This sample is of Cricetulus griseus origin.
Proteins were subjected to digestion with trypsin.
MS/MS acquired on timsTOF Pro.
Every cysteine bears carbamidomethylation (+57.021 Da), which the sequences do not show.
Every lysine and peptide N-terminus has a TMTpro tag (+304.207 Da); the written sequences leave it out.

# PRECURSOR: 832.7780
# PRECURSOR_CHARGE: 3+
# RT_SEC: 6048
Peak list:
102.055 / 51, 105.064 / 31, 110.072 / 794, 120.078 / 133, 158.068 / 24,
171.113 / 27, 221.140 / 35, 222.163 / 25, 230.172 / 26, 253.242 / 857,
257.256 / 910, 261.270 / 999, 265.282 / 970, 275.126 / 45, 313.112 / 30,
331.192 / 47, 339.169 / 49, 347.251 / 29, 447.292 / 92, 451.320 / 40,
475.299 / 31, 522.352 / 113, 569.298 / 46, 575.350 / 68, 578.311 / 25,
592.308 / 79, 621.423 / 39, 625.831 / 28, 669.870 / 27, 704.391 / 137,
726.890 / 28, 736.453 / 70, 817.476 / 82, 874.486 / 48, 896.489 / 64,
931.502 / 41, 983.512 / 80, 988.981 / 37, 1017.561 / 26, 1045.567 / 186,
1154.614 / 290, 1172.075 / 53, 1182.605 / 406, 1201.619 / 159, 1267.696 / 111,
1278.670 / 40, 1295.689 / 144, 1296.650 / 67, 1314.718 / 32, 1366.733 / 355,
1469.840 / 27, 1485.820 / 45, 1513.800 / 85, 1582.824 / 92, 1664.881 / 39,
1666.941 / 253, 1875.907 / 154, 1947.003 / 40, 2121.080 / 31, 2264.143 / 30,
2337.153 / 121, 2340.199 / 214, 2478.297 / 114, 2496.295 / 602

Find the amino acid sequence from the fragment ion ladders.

A precursor at m/z 832.7780 with charge 3+ means a neutral mass of 2495.312 Da.

Take water plus a proton (19.018) as the start and read the y series from the C-terminus:
y1 451.320: +432.302 = K(+304.21)
y2 522.352: +71.032 = A
y3 621.423: +99.071 = V
y4 736.453: +115.030 = D
y5 896.489: +160.036 = C(+57.02)
y6 983.512: +87.023 = S
y8 1201.619: +218.107 = a gap, perhaps A + F
y9 1314.718: +113.099 = L/I
y? 2121.080: +806.362 = an unread stretch
Subtract the last y ion from the whole peptide (MH+): 375.24 = A with the terminal +304.21

b ions: N-terminus first, starting mass one proton (1.007):
b2 447.292: +446.285 = perhaps A + A, after taking off the terminal +304.21
b? 575.350: +128.058 = a gap, perhaps Q, or A + G
b? 704.391: +129.041 = E
b? 817.476: +113.085 = L/I
b? 874.486: +57.010 = G
b? 931.502: +57.016 = G
b? 1182.605: +251.103 = a gap, perhaps H + N
b? 1295.689: +113.084 = L/I
b? 1366.733: +71.044 = A
b? 1513.800: +147.067 = F
b? 1875.907: +362.107 = an unread stretch
From: last b ion; to: whole peptide (MH+ - H2O); difference: 602.40 = an unread stretch

Across the two ladders, b 447.292 to the complement of y 2121.080: 71.05 = A

Reading, N- to C-terminus: AA[gap 128.058]ELGG[gap 251.103]LAFSCDVAK (unresolved stretches are given as masses). L is written for L/I.

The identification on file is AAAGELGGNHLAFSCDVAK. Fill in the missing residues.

- AG: calculated 128.059, observed 128.058
- NH: calculated 251.102, observed 251.103
Peptide mass: 2495.309 Da (calculated).

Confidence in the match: high
Peaks accounted for: 110.072 [immonium H] | 1182.605 [b10] | 1366.733 [b12] | 1045.567 [b9] | 1201.619 [y8] | 1875.907 [b16] | 1295.689 [b11] | 704.391 [b5] | 120.078 [immonium F] | 522.352 [y2] | 447.292 [b2] | 1582.824 [b14-18] | 1513.800 [b13] | 817.476 [b6] | 983.512 [y6] | 592.308 [y8-18(2+)] | 736.453 [y4] | 575.350 [b4] | 896.489 [y5] | 102.055 [immonium E] | 874.486 [b7] | 1485.820 [a13] | 931.502 [b8] | 1278.670 [b11-17] | 451.320 [y1] | 621.423 [y3] | 1314.718 [y9] | 2121.080 [y18] | 1017.561 [a9]